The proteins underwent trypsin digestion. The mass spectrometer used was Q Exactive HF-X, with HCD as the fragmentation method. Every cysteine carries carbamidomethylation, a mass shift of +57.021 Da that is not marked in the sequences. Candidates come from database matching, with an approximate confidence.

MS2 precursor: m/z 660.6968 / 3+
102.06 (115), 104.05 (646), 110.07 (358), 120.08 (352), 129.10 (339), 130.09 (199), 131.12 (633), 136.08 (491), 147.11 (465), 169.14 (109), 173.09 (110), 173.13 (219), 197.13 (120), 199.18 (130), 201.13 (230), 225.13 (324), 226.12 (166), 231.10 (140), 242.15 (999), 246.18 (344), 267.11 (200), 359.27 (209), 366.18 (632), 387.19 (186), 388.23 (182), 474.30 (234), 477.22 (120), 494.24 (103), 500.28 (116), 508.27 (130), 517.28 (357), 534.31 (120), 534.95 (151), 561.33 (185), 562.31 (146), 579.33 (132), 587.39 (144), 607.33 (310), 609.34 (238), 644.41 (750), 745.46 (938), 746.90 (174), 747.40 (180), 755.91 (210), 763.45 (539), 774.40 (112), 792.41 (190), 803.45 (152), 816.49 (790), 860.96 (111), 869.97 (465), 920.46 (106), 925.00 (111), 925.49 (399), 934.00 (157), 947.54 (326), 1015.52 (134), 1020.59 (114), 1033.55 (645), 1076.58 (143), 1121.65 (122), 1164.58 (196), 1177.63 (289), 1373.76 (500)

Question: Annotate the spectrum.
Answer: 147.11 y1 +K, 246.18 y2 +V, 359.27 y3 +I, 474.30 y4 +D, 587.39 y5 +I, 644.41 y6 +G, 745.46 y7 +T, 816.49 y8 +A, 947.54 y9 +M, 1076.58 y10 +E, 1177.63 y11 +T, 1373.76 y13 +PV, 755.91 y14(2+) +H, 869.97 y16(2+) +VE, 934.00 y17(2+) +Q, 242.15 b2 +IQ, 607.33 b5 +VEH, 803.45 b7 +PV, 1033.55 b9 +TE, 517.28 b9(2+), 1164.58 b10 +M, 129.10 y1-18, 130.09 y1-17, 746.90 y14-18(2+), 747.40 y14-17(2+), 860.96 y16-18(2+), 925.00 y17-18(2+), 925.49 y17-17(2+), 225.13 b2-17, 508.27 b9-18(2+), 579.33 a5, 169.14 internal PV-28, 173.09 internal AT, 173.13 internal VT-28, 197.13 internal PV, 201.13 internal VT, 231.10 internal TE, 267.11 internal EH, 366.18 internal VEH, 387.19 internal TGID, 494.24 internal QVEH, 102.06 immonium E, 104.05 immonium M, 110.07 immonium H

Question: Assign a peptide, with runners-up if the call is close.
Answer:
1) IQVEHPVTEMATGIDIVK: confident, 99%

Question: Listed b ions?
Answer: b2, b5, b7, b9 and b10.

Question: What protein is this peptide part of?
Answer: Biotin carboxylase (accC, A0A7Z8D067, Carnobacterium divergens), residues 293 to 310; the same sequence is also encoded elsewhere (other genes: 2).

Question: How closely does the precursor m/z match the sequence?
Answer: Expected m/z 660.6872; deviation +14.5 ppm.

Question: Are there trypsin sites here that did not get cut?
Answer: No missed sites.